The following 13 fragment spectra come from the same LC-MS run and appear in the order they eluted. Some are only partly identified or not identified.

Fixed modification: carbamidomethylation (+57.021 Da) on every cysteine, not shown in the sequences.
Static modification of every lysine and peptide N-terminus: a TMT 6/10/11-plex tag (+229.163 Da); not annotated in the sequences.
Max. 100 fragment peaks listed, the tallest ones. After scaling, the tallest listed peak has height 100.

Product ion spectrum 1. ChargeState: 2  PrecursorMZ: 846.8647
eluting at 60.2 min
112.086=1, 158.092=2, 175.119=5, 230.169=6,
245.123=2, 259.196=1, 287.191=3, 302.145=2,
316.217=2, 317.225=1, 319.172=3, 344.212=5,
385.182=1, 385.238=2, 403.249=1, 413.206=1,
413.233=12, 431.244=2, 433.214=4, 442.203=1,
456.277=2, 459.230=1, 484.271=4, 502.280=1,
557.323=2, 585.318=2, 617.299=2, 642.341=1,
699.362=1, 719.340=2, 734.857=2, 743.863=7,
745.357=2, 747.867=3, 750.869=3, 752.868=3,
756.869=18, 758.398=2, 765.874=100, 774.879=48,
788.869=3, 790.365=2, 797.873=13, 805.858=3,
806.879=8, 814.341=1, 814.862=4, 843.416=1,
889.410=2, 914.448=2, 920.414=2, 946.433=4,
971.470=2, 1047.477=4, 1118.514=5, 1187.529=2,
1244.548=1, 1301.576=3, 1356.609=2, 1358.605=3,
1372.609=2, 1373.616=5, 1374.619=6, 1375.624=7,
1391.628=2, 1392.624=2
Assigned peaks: 112.086 -> imm R-17, 158.092 -> y1-17, 175.119 -> y1, 230.169 -> whole tag, 245.123 -> y2-17, 259.196 -> a1, 287.191 -> b1, 302.145 -> y3-17, 316.217 -> a2, 319.172 -> y3, 344.212 -> b2, 403.249 -> a3, 413.233 -> b3-18, 431.244 -> b3, 459.230 -> y5-64, 484.271 -> b4-18, 502.280 -> b4, 585.318 -> b5-98, 617.299 -> y7-64, 642.341 -> b6-98, 699.362 -> b7-98, 745.357 -> y9-64, 797.873 -> precursor-98^2, 814.862 -> precursor-64^2, 843.416 -> b9-98, 889.410 -> y11-64, 914.448 -> b10-98, 946.433 -> y12-64, 971.470 -> b11-98
Likeliest peptide: GGSAT[Phospho]GGSGAGTGM[Oxidation]GSR
Reliability: good
Other possibilities: GGSATGGS[Phospho]GAGTGM[Oxidation]GSR (speculative); GGS[Phospho]ATGGSGAGTGM[Oxidation]GSR (speculative)
Localization is not certain.

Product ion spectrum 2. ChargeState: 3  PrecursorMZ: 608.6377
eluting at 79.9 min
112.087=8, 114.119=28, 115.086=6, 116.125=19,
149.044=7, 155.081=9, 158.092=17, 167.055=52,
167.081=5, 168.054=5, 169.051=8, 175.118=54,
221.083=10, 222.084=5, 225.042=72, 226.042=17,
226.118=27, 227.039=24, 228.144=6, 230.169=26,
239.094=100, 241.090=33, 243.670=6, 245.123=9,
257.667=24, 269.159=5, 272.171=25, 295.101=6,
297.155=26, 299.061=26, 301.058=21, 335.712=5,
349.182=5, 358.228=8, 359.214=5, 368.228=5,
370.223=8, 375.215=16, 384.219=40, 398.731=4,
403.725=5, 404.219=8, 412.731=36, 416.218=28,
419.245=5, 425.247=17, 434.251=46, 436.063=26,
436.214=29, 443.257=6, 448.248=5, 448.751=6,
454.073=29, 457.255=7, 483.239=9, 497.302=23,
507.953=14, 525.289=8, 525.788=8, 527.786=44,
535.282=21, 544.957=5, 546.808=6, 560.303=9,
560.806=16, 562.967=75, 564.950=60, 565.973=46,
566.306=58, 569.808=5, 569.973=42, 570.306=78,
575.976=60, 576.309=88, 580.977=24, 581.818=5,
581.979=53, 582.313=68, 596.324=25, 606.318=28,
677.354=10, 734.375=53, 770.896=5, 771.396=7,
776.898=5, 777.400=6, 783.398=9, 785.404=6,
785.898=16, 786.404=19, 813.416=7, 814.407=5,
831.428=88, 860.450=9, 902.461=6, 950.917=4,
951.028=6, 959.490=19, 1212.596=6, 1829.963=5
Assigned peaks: 112.087 -> imm R-17, 158.092 -> y1-17, 175.118 -> y1, 226.118 -> int GAP, 230.169 -> whole tag, 245.123 -> y2-17, 257.667 -> b2^2, 297.155 -> int APGA, 349.182 -> y3, 358.228 -> b1, 384.219 -> b5-98^2, 412.731 -> b6-98^2, 416.218 -> y9^2, 436.214 -> y4, 448.248 -> b7-98^2, 448.751 -> b7-98^2+i, 497.302 -> b2-17, 525.289 -> b9-98^2, 525.788 -> b9-98^2+i, 535.282 -> y5, 560.806 -> b10-98^2, 575.976 -> precursor-98^3, 576.309 -> precursor-98^3+i, 596.324 -> b11-98^2, 606.318 -> y6, 677.354 -> y7, 734.375 -> y8, 813.416 -> y9-18, 814.407 -> y9-17, 831.428 -> y9, 902.461 -> y10, 959.490 -> y11, 1212.596 -> y14-98
Likeliest peptide: QRPSS[Phospho]GAPGAAVSSSR
Reliability: fair
Other possibilities: QRPS[Phospho]SGAPGAAVSSSR (speculative)
Localization is not certain.

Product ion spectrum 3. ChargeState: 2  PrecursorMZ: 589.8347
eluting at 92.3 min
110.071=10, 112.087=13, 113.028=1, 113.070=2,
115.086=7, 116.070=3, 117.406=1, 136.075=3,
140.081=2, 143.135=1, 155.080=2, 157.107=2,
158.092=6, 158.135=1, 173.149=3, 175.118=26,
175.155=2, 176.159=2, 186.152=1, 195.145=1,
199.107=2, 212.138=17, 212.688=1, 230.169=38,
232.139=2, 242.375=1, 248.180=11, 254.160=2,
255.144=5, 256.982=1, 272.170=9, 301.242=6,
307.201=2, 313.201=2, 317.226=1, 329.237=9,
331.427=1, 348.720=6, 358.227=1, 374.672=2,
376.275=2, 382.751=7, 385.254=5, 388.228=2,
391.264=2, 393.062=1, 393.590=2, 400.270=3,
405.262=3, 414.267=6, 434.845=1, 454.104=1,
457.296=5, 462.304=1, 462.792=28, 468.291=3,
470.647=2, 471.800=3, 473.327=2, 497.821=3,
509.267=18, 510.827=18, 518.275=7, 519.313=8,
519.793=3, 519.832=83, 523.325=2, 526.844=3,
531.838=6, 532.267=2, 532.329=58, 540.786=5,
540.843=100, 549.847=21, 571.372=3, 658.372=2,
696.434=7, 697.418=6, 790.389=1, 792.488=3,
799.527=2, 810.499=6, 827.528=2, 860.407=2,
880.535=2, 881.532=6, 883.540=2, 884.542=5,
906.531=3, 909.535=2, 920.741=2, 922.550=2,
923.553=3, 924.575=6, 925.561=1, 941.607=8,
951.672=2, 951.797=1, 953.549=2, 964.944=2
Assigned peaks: 112.087 -> imm R-17, 157.107 -> y1-18, 158.092 -> y1-17, 175.118 -> y1, 230.169 -> whole tag, 254.160 -> y2-18, 255.144 -> y2-17, 272.170 -> y2, 301.242 -> a1, 329.237 -> b1, 348.720 -> b4-98^2, 385.254 -> y3, 405.262 -> b5-98^2, 457.296 -> b2, 468.291 -> y4-98, 540.843 -> precursor-98^2, 696.434 -> b4-98
Likeliest peptide: VQRT[Phospho]LPR
Reliability: firm

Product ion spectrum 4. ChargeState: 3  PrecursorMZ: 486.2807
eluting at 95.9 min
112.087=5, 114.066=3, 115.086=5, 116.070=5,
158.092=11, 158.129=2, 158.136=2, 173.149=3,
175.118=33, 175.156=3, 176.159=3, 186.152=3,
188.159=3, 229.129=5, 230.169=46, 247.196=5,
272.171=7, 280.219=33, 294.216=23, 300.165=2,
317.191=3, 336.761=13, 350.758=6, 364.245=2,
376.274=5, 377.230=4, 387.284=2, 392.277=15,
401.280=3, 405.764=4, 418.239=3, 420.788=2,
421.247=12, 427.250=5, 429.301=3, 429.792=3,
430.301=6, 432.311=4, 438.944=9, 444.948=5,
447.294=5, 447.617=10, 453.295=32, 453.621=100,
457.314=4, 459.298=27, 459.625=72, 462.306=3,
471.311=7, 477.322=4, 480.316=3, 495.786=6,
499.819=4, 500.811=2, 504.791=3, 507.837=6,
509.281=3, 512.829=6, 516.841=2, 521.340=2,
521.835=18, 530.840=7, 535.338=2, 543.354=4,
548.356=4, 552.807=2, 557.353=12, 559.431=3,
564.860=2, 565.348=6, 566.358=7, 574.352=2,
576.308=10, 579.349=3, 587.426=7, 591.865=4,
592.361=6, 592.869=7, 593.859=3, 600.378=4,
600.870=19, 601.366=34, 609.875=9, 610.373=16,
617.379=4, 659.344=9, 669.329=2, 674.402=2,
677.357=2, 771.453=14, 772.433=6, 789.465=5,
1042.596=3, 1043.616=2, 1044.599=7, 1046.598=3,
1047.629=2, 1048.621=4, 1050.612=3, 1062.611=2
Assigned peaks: 112.087 -> imm R-17, 158.092 -> y1-17, 175.118 -> y1, 229.129 -> y2-17, 230.169 -> whole tag, 294.216 -> b1^2, 300.165 -> y3-17, 317.191 -> y3, 350.758 -> b2^2, 392.277 -> b3-98^2, 418.239 -> y4, 420.788 -> b4-98^2, 453.621 -> precursor-98^3, 471.311 -> b5-98^2, 521.835 -> b6-98^2, 557.353 -> b7-98^2, 559.431 -> a1, 576.308 -> y6, 587.426 -> b1, 592.869 -> b8-98^2, 659.344 -> y7-98, 772.433 -> y8-98
Likeliest peptide: KLT[Phospho]GTTAAR
Reliability: firm

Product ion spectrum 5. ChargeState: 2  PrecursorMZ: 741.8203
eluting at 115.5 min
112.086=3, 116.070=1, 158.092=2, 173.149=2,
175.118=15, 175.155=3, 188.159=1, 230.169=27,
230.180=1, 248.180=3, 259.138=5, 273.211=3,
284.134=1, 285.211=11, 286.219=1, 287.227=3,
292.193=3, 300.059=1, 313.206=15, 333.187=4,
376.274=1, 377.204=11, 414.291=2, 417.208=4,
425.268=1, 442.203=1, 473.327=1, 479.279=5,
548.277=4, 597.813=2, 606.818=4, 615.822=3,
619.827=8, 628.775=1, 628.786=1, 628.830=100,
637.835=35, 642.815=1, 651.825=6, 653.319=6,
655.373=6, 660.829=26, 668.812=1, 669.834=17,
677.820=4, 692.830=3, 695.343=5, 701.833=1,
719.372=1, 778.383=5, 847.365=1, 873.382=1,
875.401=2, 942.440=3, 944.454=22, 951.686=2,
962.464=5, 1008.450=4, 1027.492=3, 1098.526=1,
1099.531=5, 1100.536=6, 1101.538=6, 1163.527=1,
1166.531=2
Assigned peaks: 112.086 -> imm R-17, 158.092 -> y1-17, 175.118 -> y1, 230.169 -> whole tag, 259.138 -> y2-17, 333.187 -> y3, 377.204 -> b1, 417.208 -> y4-17, 548.277 -> y6, 692.830 -> precursor-98^2, 695.343 -> y7, 778.383 -> y8-64, 1008.450 -> y10-98
Likeliest peptide: M[Oxidation]PS[Phospho]M[Oxidation]FGGTGTR
Reliability: good

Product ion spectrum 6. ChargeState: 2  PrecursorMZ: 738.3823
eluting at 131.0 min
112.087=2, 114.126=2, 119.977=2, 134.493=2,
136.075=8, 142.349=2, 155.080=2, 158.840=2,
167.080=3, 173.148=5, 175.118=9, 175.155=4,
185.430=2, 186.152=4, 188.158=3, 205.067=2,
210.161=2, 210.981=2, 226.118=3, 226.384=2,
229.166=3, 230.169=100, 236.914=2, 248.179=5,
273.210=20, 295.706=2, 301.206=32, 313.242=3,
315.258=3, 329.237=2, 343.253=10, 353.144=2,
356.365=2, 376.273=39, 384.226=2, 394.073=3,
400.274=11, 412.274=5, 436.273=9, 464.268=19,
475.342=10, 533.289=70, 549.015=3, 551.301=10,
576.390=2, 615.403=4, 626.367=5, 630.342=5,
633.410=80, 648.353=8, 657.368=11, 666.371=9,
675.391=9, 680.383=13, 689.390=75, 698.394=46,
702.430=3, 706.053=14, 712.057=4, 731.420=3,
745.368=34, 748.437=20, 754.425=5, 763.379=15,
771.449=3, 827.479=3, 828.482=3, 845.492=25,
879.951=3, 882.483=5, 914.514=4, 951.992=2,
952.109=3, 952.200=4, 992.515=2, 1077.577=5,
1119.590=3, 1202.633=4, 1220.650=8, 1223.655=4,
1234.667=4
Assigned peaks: 136.075 -> imm Y, 230.169 -> whole tag, 273.210 -> a1, 301.206 -> b1, 376.273 -> y1, 436.273 -> a2, 464.268 -> b2, 475.342 -> y2, 533.289 -> b3-98, 576.390 -> y3, 615.403 -> y4-18, 630.342 -> b4-98, 633.410 -> y4, 689.390 -> precursor-98^2, 745.368 -> b5-98, 748.437 -> y5, 827.479 -> y6-18, 845.492 -> y6, 914.514 -> y7-98, 1077.577 -> y8-98
Likeliest peptide: AYS[Phospho]PDGTVK
Reliability: firm

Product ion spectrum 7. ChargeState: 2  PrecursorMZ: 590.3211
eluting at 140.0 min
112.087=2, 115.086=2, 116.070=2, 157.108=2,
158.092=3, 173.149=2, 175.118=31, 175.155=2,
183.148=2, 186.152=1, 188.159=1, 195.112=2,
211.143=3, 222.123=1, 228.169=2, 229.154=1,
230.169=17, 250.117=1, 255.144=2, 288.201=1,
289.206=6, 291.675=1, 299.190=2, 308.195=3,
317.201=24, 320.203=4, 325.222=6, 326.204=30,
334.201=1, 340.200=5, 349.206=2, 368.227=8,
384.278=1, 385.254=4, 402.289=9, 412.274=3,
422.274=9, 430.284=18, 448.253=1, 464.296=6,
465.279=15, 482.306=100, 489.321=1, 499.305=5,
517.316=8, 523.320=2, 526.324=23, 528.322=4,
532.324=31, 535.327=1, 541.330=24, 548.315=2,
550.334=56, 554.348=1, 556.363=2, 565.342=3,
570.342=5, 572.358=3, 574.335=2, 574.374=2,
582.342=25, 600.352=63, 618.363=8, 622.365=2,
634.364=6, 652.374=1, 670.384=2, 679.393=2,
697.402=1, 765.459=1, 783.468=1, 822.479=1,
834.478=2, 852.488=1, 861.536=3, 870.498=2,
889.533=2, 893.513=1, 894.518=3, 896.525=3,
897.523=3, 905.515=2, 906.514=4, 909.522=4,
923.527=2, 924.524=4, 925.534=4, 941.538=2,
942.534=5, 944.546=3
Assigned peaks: 112.087 -> imm R-17, 157.108 -> y1-18, 158.092 -> y1-17, 175.118 -> y1, 183.148 -> int PL-28, 195.112 -> int PP, 211.143 -> int PL, 230.169 -> whole tag, 288.201 -> y2, 289.206 -> a1, 308.195 -> int PPL, 317.201 -> b1, 368.227 -> y3-17, 385.254 -> y3, 402.289 -> a2, 412.274 -> b2-18, 430.284 -> b2, 464.296 -> y4-18, 465.279 -> y4-17, 482.306 -> y4, 489.321 -> a3, 499.305 -> b3-18, 517.316 -> b3, 541.330 -> precursor-98^2, 565.342 -> y5-98, 600.352 -> b4-98, 652.374 -> y6-98, 697.402 -> b5-98, 765.459 -> y7-98
Likeliest peptide: SIST[Phospho]PPLR
Reliability: firm

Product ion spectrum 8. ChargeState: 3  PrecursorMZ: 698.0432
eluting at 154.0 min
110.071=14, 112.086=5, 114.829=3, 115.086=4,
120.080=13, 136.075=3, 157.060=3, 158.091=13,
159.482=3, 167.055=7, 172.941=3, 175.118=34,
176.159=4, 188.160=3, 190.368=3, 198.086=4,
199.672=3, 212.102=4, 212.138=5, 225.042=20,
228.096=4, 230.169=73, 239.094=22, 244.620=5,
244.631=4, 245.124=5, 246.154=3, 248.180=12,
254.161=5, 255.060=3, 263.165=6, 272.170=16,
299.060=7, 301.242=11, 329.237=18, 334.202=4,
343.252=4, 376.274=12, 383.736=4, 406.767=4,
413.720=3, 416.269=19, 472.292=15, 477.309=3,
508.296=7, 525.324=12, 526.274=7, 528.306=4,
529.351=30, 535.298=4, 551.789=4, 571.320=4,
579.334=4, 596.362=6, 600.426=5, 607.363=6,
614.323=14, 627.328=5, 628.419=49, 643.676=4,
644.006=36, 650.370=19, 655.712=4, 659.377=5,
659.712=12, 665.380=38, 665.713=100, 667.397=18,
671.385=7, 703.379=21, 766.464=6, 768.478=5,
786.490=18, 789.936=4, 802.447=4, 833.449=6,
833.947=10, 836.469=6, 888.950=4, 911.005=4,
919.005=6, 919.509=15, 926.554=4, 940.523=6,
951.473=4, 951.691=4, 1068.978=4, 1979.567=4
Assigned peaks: 112.086 -> imm R-17, 158.091 -> y1-17, 175.118 -> y1, 230.169 -> whole tag, 254.161 -> y2-18, 263.165 -> y4^2, 272.170 -> y2, 301.242 -> a1, 329.237 -> b1, 334.202 -> y6^2, 383.736 -> y7^2, 416.269 -> b2, 508.296 -> y4-17, 525.324 -> y4, 529.351 -> b3, 579.334 -> y5-17, 596.362 -> y5, 600.426 -> a4, 628.419 -> b4, 650.370 -> y6-17, 665.380 -> precursor-98^3, 667.397 -> y6, 766.464 -> y7, 768.478 -> b6-18, 786.490 -> b6, 789.936 -> y16-98^2, 833.449 -> y17-98^2, 833.947 -> y17-98^2+i, 836.469 -> y8-17, 926.554 -> b8-98, 940.523 -> y9
Likeliest peptide: VSLVASAS[Phospho]QSSVAAPRPR
Reliability: fair
Other possibilities: VSLVASASQS[Phospho]SVAAPRPR (speculative); VSLVAS[Phospho]ASQSSVAAPRPR (speculative)
Localization is not certain.

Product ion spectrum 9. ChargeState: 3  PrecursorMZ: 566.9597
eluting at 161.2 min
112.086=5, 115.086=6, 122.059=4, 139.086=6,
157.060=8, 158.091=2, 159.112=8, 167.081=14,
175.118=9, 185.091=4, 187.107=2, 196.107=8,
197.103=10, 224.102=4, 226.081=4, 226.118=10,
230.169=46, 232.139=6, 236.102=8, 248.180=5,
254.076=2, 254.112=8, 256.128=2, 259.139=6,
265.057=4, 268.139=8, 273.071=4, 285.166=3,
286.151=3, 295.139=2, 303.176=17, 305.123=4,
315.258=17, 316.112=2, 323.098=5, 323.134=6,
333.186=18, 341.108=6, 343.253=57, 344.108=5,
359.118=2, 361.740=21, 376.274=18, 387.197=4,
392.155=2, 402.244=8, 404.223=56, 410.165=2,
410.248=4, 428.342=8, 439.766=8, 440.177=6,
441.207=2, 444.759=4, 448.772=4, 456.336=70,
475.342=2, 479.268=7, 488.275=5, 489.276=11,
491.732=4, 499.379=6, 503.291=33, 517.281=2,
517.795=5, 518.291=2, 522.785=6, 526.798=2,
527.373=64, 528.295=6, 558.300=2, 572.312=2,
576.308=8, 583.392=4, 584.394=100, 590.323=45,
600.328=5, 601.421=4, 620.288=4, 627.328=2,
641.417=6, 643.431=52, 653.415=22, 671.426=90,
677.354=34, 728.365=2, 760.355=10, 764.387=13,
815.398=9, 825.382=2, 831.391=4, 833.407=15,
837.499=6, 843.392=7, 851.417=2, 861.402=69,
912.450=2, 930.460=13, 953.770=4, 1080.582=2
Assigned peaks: 112.086 -> imm R-17, 158.091 -> y3-18^2, 159.112 -> int SV-28, 167.081 -> int SP-18, 185.091 -> int SP, 187.107 -> int SV, 230.169 -> whole tag, 259.139 -> y2-17, 265.057 -> int PS[Phospho], 285.166 -> int AGR, 315.258 -> a1, 333.186 -> y3, 343.253 -> b1, 387.197 -> y4-17, 404.223 -> y4, 428.342 -> a2, 456.336 -> b2, 499.379 -> a3, 503.291 -> y5, 527.373 -> b3, 572.312 -> y6-18, 584.394 -> b4, 590.323 -> y6, 643.431 -> a5, 653.415 -> b5-18, 671.426 -> b5, 677.354 -> y7, 764.387 -> y8, 833.407 -> y9-98, 837.499 -> b7-98, 930.460 -> y10-98
Likeliest peptide: LLAGSPS[Phospho]SSSVAGRT
Reliability: good

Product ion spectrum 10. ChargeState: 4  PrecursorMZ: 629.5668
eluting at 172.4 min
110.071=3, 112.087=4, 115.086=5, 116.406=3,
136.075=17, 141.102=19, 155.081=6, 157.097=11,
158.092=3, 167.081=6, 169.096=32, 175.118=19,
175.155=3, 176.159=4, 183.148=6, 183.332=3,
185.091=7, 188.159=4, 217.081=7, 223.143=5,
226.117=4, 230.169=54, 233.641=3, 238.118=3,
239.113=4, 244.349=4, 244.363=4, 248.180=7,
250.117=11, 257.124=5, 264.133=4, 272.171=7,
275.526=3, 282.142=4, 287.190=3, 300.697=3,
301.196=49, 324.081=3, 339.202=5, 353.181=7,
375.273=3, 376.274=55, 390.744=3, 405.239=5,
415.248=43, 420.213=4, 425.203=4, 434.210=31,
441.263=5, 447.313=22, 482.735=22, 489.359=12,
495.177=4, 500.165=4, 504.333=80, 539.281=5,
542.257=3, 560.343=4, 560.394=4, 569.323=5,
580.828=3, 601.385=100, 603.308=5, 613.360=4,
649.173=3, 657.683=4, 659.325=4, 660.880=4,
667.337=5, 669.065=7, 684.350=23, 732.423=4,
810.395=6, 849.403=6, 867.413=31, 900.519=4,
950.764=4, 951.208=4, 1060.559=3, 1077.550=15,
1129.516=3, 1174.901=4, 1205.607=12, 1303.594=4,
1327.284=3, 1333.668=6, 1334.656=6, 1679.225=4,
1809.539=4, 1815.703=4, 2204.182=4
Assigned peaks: 141.102 -> int PA-28, 155.081 -> int PG, 157.097 -> int PS-28, 167.081 -> int PS-18, 169.096 -> int PA, 185.091 -> int PS, 226.117 -> int QP, 230.169 -> whole tag, 257.124 -> int QQ, 264.133 -> int PSP-18, 282.142 -> int PSP, 287.190 -> b1, 301.196 -> y4^2, 339.202 -> int PLQ, 353.181 -> int PSPA, 376.274 -> y1, 415.248 -> b2, 447.313 -> y2, 504.333 -> y3, 569.323 -> b4, 601.385 -> y4, 684.350 -> b5, 732.423 -> y5, 810.395 -> b7-98, 867.413 -> b8-98, 900.519 -> y7, 1077.550 -> b10-98, 1205.607 -> b11-98, 1303.594 -> b11, 1333.668 -> b12-98
Likeliest peptide: GQPGDGS[Phospho]GPLQQPSPAMPGAK
Reliability: firm

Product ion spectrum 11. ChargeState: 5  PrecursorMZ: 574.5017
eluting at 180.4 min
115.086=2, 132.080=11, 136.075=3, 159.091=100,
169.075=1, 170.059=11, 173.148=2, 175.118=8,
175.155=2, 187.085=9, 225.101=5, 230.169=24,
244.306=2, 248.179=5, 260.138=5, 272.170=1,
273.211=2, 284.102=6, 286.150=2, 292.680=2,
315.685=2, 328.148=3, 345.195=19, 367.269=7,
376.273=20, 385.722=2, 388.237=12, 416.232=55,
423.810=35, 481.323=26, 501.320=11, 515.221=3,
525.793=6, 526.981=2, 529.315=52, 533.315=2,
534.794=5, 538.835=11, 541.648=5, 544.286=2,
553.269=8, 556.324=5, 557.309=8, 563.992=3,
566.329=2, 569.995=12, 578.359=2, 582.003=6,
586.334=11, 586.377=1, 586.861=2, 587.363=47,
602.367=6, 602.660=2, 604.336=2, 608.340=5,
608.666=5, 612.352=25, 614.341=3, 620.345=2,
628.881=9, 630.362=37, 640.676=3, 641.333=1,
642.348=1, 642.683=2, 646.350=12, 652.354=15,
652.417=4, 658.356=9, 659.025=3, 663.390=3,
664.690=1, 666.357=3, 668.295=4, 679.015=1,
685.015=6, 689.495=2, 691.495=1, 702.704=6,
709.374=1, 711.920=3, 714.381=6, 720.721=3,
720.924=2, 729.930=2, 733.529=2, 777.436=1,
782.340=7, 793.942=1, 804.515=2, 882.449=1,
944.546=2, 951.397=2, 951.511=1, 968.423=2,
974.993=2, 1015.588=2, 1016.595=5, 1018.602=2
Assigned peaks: 159.091 -> imm W, 230.169 -> whole tag, 286.150 -> int ER, 345.195 -> b1, 367.269 -> y2^2, 376.273 -> y1, 388.237 -> a2, 416.232 -> b2, 423.810 -> y3^2, 481.323 -> y4^2, 501.320 -> a3, 515.221 -> int NDER, 529.315 -> b3, 538.835 -> y5^2, 578.359 -> y6-18^2, 587.363 -> y6^2, 602.367 -> a4, 612.352 -> b4-18, 628.881 -> y7-98^2, 630.362 -> b4, 685.015 -> y13^3, 720.924 -> y9-98^2, 733.529 -> y2
Likeliest peptide: DALTWNDERPST[Phospho]PDDIKK
Reliability: good

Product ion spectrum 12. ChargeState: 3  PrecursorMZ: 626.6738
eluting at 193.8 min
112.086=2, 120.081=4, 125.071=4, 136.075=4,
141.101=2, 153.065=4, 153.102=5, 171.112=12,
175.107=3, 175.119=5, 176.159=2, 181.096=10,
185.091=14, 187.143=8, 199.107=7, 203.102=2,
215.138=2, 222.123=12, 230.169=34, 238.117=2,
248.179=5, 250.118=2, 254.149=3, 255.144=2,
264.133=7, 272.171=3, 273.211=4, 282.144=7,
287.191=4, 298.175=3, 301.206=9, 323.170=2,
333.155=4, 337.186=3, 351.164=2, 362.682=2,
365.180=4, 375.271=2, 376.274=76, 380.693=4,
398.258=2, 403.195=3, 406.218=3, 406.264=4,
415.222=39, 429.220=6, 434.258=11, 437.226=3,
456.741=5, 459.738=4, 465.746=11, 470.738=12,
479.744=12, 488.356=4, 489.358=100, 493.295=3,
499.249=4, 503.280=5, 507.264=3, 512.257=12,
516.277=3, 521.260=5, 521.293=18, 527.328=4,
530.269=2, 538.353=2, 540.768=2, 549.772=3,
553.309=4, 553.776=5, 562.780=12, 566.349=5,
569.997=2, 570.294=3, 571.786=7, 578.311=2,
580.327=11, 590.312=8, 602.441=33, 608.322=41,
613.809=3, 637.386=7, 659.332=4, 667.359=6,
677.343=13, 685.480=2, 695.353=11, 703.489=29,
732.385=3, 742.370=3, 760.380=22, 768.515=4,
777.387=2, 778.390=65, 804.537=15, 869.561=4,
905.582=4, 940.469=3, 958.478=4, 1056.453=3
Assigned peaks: 120.081 -> imm F, 171.112 -> int PT-28, 175.107 -> int TT-28, 181.096 -> int PT-18, 185.091 -> int TT-18, 187.143 -> int TL-28, 199.107 -> int PT, 203.102 -> int TT, 215.138 -> int TL, 230.169 -> whole tag, 287.191 -> b1, 376.274 -> y1, 406.264 -> a2, 434.258 -> b2, 489.358 -> y2, 493.295 -> a3, 503.280 -> b3-18, 521.293 -> b3, 580.327 -> a4, 590.312 -> b4-18, 602.441 -> y3, 608.322 -> b4, 667.359 -> a5, 677.343 -> b5-18, 685.480 -> y4-18, 695.353 -> b5, 703.489 -> y4, 778.390 -> b6-98, 804.537 -> y5, 905.582 -> y6, 1056.453 -> b8-18
Likeliest peptide: GFSSST[Phospho]PTTTLLK
Reliability: firm

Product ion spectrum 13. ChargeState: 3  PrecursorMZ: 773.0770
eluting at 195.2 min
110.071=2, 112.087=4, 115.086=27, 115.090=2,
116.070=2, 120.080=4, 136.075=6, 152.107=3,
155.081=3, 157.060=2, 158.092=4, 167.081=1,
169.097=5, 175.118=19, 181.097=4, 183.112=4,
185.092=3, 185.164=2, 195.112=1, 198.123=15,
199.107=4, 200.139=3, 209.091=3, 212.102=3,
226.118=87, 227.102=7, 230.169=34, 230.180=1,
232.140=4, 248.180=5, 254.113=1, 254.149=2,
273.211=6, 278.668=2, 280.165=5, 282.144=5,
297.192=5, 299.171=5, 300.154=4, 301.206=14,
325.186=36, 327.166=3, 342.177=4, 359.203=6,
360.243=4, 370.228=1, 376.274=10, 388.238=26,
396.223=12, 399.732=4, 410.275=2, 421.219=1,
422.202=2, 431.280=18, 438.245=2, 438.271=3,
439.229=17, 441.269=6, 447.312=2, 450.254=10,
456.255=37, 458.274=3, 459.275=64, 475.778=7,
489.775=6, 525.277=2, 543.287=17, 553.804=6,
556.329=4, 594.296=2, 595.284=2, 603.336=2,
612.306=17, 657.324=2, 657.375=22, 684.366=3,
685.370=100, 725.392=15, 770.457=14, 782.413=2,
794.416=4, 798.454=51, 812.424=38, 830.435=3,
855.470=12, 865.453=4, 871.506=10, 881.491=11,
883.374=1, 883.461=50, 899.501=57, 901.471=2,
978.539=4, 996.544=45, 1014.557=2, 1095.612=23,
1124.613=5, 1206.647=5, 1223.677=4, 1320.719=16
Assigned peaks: 112.087 -> imm R-17, 158.092 -> y1-17, 167.081 -> int SP-18, 169.097 -> int AP, 175.118 -> y1, 181.097 -> int TP-18, 185.092 -> int SP, 195.112 -> int PP, 198.123 -> int PQ-28, 199.107 -> int TP, 209.091 -> int PE-18, 226.118 -> int PQ, 227.102 -> int PE, 230.169 -> whole tag, 273.211 -> a1, 282.144 -> int SPP, 301.206 -> b1, 325.186 -> int PQV, 327.166 -> int TPQ, 342.177 -> y3-17, 359.203 -> y3, 360.243 -> a2, 370.228 -> b2-18, 388.238 -> b2, 431.280 -> a3, 438.245 -> y4-18, 438.271 -> int PQVL, 439.229 -> y4-17, 441.269 -> b3-18, 456.255 -> y4, 459.275 -> b3, 525.277 -> y5-18, 543.287 -> y5, 556.329 -> b4, 612.306 -> y6-98, 657.375 -> a5, 685.370 -> b5, 725.392 -> y7-98, 770.457 -> a6, 798.454 -> b6, 812.424 -> y8-98, 871.506 -> a7, 881.491 -> b7-18, 883.461 -> y9-98, 899.501 -> b7, 978.539 -> b8-18, 996.544 -> b8, 1095.612 -> y11-98, 1124.613 -> b9, 1206.647 -> b10-17, 1223.677 -> b10, 1320.719 -> y13-98
Likeliest peptide: ASAPELTPQVLASLS[Phospho]SPPSR
Reliability: fair
Other possibilities: ASAPELTPQVLASLSS[Phospho]PPSR (speculative)
Localization is not certain.

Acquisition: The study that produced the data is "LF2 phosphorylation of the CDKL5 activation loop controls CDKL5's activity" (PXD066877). The sample comes from Chlamydomonas reinhardtii. Conditions of this sample: method: TMT 6-plex, Q Exactive Plus. Proteins were subjected to digestion with trypsin. Fragmentation technique: HCD.